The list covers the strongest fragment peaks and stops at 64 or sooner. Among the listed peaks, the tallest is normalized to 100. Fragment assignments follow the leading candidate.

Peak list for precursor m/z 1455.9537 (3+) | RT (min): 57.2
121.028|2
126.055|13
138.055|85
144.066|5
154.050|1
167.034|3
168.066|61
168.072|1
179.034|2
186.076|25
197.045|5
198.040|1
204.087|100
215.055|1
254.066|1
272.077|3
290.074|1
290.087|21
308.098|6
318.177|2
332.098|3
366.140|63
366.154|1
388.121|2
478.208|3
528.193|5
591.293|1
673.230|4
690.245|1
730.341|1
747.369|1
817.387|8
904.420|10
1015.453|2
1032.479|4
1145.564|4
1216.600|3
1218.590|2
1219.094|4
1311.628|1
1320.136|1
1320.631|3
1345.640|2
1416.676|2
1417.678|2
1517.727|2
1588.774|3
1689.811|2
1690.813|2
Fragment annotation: y3 = 318.177, y4 = 478.208, y5 = 591.293, y7 = 817.387, y8 = 904.420, y9 = 1032.479, y10 = 1145.564, y11 = 1216.600, y12 = 1345.640, y13 = 1416.676, y14 = 1517.727, y15 = 1588.774, y16 = 1689.811, b7 = 747.369, y9-NH3 = 1015.453, b7-NH3 = 730.341, HexNAc fragment = 138.055, HexNAc fragment = 144.066, HexNAc-2H2O = 168.066, HexNAc-H2O = 186.076, HexNAc = 204.087, NeuGc-H2O = 290.087, NeuGc = 308.098, HexHexNAc = 366.140, Hex2HexNAc = 528.193, Y0²⁺ = 1218.590, Y1²⁺ = 1320.136, Y0²⁺ isotope = 1219.094, Y1²⁺ isotope = 1320.631, y13 isotope = 1417.678, y16 isotope = 1690.813
Likeliest peptide: SLGEVN(+1929.67)FTATAEALQSPELC(+57.02)GNK, 0.90
Modified residues: an N-glycan of composition HexNAc4Hex5NeuGc1 on N6 and carbamidomethylation on C20
Error: +0.8 ppm
Cleavages seen: 13 of 22
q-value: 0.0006
Protein's organism: Mus musculus
Residues the ladder does not order: S1-F7, P17-E18, G21-K23

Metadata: The material is from Mus musculus. The sample: material: blood plasma. The peptides come from proteins digested with trypsin. The experiment used HCD for fragmentation.